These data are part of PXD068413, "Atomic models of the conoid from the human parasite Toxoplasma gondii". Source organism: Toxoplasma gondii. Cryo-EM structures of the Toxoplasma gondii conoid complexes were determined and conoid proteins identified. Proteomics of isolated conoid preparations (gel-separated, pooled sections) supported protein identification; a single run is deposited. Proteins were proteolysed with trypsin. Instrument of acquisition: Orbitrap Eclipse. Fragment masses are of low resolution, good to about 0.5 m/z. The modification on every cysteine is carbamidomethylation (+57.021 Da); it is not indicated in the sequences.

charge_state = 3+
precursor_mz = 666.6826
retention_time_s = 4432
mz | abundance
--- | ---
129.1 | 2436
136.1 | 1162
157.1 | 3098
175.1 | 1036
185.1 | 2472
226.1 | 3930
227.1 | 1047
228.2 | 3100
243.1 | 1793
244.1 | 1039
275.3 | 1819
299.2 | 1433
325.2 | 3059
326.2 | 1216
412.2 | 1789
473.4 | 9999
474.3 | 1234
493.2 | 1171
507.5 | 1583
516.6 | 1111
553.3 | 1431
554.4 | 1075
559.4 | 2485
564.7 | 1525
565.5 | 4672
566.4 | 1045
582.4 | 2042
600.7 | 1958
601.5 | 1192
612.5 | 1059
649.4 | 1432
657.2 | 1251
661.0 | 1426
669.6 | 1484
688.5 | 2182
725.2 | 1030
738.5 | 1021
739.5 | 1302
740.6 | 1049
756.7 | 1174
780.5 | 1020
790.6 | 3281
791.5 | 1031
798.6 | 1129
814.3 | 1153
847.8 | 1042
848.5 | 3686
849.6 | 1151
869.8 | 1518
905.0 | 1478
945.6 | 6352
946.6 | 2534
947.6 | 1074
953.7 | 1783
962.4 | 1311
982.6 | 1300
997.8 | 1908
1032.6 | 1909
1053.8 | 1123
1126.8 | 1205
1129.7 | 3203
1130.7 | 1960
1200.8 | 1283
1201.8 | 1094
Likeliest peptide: SSLPQVSVAPSPCESLALR
Confidence: 99%
Calculated mass: 1997.0252 Da | Precursor error: +0.4 ppm | Cleavages seen: 8 of 18 | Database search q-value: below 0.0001 | Species: Toxoplasma gondii | Precursor neutral mass: 1997.026 Da
Peak identities:
- y8++, 473.4
- y8, 945.6
- y10++, 565.5
- y7, 848.5
- y10, 1129.7
- y1-H2O or b2-H2O, 157.1
- y8 isotope, 946.6
- y5, 559.4
- y6, 688.5
- y10 isotope, 1130.7
- y9, 1032.6
- precursor-H2O+++, 661.0
- y11, 1200.8
- y7 isotope, 849.6
- b8 or y15-H2O++, 798.6
- y11 isotope, 1201.8
- b6, 612.5
- b2 or y1, 175.1
- b8-H2O, 780.5